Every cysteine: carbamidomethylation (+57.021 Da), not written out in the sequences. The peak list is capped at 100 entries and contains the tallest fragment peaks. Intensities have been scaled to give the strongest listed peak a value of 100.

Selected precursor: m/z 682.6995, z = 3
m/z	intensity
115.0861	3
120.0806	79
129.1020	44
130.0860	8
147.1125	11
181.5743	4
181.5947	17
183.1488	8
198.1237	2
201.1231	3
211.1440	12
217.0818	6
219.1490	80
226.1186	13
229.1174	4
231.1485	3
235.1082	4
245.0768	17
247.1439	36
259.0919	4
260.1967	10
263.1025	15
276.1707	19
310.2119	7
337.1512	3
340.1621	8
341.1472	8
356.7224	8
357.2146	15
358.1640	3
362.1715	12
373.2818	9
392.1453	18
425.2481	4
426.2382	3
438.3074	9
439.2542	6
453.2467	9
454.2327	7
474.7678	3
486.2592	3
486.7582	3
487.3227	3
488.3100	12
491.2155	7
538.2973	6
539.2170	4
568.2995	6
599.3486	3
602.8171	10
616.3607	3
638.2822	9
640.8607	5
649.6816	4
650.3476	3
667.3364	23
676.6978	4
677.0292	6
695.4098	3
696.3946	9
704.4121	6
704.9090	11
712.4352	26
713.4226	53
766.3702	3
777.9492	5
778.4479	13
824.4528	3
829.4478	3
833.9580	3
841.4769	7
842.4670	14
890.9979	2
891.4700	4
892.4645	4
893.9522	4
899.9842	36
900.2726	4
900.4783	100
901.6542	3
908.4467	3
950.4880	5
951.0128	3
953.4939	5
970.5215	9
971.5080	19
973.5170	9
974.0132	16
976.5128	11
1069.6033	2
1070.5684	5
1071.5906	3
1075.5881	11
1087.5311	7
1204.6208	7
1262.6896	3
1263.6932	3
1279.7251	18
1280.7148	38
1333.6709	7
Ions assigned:
mz,ion
147.11,y1+ +K
260.20,y2+ +I
373.28,y3+ +L
487.32,y4+ +N
712.44,y6+ +PQ
356.72,y6++
841.48,y7+ +E
970.52,y8+ +E
1279.73,y11+ +PLV
704.41,y12++ +K
777.95,y13++ +F
842.47,y14++ +E
899.98,y15++ +D
973.52,y16++ +F
247.14,b2+ +VF
362.17,b3+ +D
491.22,b4+ +E
638.28,b5+ +F
766.37,b6+ +K
976.51,b8+ +PL
1075.59,b9+ +V
538.30,b9++
1204.62,b10+ +E
602.82,b10++
1333.67,b11+ +E
667.34,b11++
129.10,y1-H2O+
130.09,y1-NH3+
695.41,y6-NH3+
824.45,y7-NH3+
953.49,y8-NH3+
1262.69,y11-NH3+
833.96,y14-NH3++
891.47,y15-NH3++
219.15,a2+
676.70,precursor-NH3+++
183.15,int PL-CO
198.12,int PQ-CO
201.12,int VE-CO
211.14,int PL
217.08,int DE-CO
226.12,int PQ
229.12,int VE
235.11,int FD-CO
245.08,int DE
259.09,int EE
263.10,int FD
276.17,int FK
310.21,int PLV
340.16,int PQN
358.16,int VEE
392.15,int FDE
438.31,int KPLV
439.25,int PLVE
453.25,int PQNL
539.22,int FDEF
568.30,int PLVEE
120.08,immonium F
677.03,precursor-NH3+++ M+1
704.91,y12++ M+1
778.45,y13++ M+1
900.48,y15++ M+1
974.01,y16++ M+1
1263.69,y11-NH3+ M+1
Sequences that fit:
1. VFDEFKPLVEEPQNLIK with an M+1 precursor (90%)
PTMs: none
Formula: C96H149N21O28
Calculated mass: 2044.0881 Da
Share of listed intensity explained: 76%
Bond coverage: 14 of 16
Residues whose order the peaks leave open: P7-L8, P12-Q13

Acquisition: Organism(s): Homo sapiens. The sample: material: sural nerve tissue, fresh frozen; extract: RIPA buffer, Bullet Blender. Digestion was done with trypsin. Precursors were fragmented using HCD; instrument: Orbitrap Eclipse.